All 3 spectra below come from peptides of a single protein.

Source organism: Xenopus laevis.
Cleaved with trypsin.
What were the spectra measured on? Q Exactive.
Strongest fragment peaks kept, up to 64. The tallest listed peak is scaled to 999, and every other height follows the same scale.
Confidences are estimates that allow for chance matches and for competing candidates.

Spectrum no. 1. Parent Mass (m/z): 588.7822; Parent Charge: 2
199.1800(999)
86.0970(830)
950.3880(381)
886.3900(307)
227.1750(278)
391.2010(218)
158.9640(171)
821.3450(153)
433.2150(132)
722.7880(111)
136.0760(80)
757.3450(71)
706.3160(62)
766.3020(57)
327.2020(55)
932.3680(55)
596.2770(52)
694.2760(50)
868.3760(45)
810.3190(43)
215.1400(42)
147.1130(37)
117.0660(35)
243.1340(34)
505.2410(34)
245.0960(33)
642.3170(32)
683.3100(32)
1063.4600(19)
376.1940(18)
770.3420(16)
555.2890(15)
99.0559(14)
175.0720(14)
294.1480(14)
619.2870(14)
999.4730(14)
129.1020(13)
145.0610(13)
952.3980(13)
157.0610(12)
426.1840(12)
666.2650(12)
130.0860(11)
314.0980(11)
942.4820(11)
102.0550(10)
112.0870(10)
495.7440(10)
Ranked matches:
* LIEDSNNPM[Oxidation]K (99%)
What each peak is:
199.1800(999) a2
86.0970(830) Imm-L/I
950.3880(381) y8
886.3900(307) y8-CH4SO
227.1750(278) b2
391.2010(218) y3
158.9640(171) ?
821.3450(153) y7
433.2150(132) ?
722.7880(111) ?
136.0760(80) ?
757.3450(71) y7-CH4SO
706.3160(62) y6
766.3020(57) ?
327.2020(55) y3-CH4SO
932.3680(55) ?
596.2770(52) ?
694.2760(50) ?
868.3760(45) ?
810.3190(43) ?
215.1400(42) internal IE-CO
147.1130(37) y1
117.0660(35) ?
243.1340(34) internal IE
505.2410(34) y4
245.0960(33) internal PM[Oxidation]
642.3170(32) y6-CH4SO
683.3100(32) ?
1063.4600(19) ?
376.1940(18) ?
770.3420(16) ?
555.2890(15) y5-CH4SO
99.0559(14) ?
175.0720(14) ?
294.1480(14) y2
619.2870(14) y5
999.4730(14) y9-CH4SO
129.1020(13) y1-H2O
145.0610(13) ?
952.3980(13) ?
157.0610(12) ?
426.1840(12) ?
666.2650(12) ?
130.0860(11) y1-NH3
314.0980(11) ?
942.4820(11) ?
102.0550(10) Imm-E
112.0870(10) ?
495.7440(10) ?

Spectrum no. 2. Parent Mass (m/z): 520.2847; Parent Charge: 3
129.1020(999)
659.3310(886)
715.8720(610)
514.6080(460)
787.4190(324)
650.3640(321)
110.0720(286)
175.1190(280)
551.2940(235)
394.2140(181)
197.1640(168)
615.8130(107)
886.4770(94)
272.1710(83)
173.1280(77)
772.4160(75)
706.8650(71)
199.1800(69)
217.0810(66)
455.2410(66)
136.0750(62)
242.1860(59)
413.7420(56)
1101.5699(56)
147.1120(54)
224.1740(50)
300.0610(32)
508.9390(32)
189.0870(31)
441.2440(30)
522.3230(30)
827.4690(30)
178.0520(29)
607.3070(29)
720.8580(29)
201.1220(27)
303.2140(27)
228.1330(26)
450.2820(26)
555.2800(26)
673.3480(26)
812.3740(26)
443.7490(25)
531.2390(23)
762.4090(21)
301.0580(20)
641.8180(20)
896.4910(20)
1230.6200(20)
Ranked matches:
* KLSESQVHEAFKR (99%)
What each peak is:
129.1020(999) ?
659.3310(886) y11++
715.8720(610) y12++
514.6080(460) parent-NH3+++
787.4190(324) y6
650.3640(321) y5
110.0720(286) Imm-H
175.1190(280) y1
551.2940(235) y9++
394.2140(181) y6++
197.1640(168) ?
615.8130(107) y10++
886.4770(94) ?
272.1710(83) ?
173.1280(77) internal LS-CO
772.4160(75) b7
706.8650(71) y12-H2O++
199.1800(69) ?
217.0810(66) internal SE
455.2410(66) b8++
136.0750(62) ?
242.1860(59) b2
413.7420(56) ?
1101.5699(56) y9
147.1120(54) ?
224.1740(50) b2-H2O
300.0610(32) ?
508.9390(32) ?
189.0870(31) internal SE-CO
441.2440(30) ?
522.3230(30) ?
827.4690(30) ?
178.0520(29) ?
607.3070(29) y10-NH3++
720.8580(29) ?
201.1220(27) internal LS
303.2140(27) y2
228.1330(26) internal QV
450.2820(26) y3
555.2800(26) b10++
673.3480(26) b6
812.3740(26) ?
443.7490(25) y7++
531.2390(23) ?
762.4090(21) ?
301.0580(20) ?
641.8180(20) ?
896.4910(20) ?
1230.6200(20) y10

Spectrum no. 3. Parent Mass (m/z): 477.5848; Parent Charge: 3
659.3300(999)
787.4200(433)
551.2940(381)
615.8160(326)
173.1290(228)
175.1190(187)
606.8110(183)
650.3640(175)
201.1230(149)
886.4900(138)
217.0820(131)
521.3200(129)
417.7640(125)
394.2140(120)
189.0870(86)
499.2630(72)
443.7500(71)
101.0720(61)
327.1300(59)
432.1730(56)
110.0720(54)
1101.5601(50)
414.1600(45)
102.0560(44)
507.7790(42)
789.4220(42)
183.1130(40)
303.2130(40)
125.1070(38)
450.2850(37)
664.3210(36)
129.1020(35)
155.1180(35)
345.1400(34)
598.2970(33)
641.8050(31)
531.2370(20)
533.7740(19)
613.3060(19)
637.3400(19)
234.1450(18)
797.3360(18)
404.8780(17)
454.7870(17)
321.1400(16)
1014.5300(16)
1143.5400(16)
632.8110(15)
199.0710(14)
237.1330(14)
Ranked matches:
* LSESQVHEAFKR (99%)
What each peak is:
659.3300(999) y11++
787.4200(433) y6
551.2940(381) y9++
615.8160(326) y10++
173.1290(228) a2
175.1190(187) y1
606.8110(183) y10-H2O++
650.3640(175) y5
201.1230(149) b2
886.4900(138) y7
217.0820(131) internal SE
521.3200(129) y4
417.7640(125) ?
394.2140(120) y6++
189.0870(86) internal SE-CO
499.2630(72) y8-NH3++
443.7500(71) y7++
101.0720(61) Imm-Q
327.1300(59) internal ESQ-H2O
432.1730(56) internal SESQ
110.0720(54) Imm-H
1101.5601(50) ?
414.1600(45) ?
102.0560(44) Imm-E
507.7790(42) y8++
789.4220(42) ?
183.1130(40) b2-H2O
303.2130(40) y2
125.1070(38) ?
450.2850(37) y3
664.3210(36) ?
129.1020(35) ?
155.1180(35) ?
345.1400(34) internal ESQ
598.2970(33) ?
641.8050(31) ?
531.2370(20) ?
533.7740(19) ?
613.3060(19) ?
637.3400(19) ?
234.1450(18) ?
797.3360(18) ?
404.8780(17) ?
454.7870(17) ?
321.1400(16) ?
1014.5300(16) ?
1143.5400(16) ?
632.8110(15) ?
199.0710(14) internal SE-H2O
237.1330(14) internal VH

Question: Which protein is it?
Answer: Serine protease inhibitor A6 (serpina6, Q00387).

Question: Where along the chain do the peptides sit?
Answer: KLSESQVHEAFKR (131-143), LSESQVHEAFKR (132-143), LIEDSNNPMK (144-153).

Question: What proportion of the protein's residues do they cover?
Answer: Coverage by residue: 23 of 436 (5%).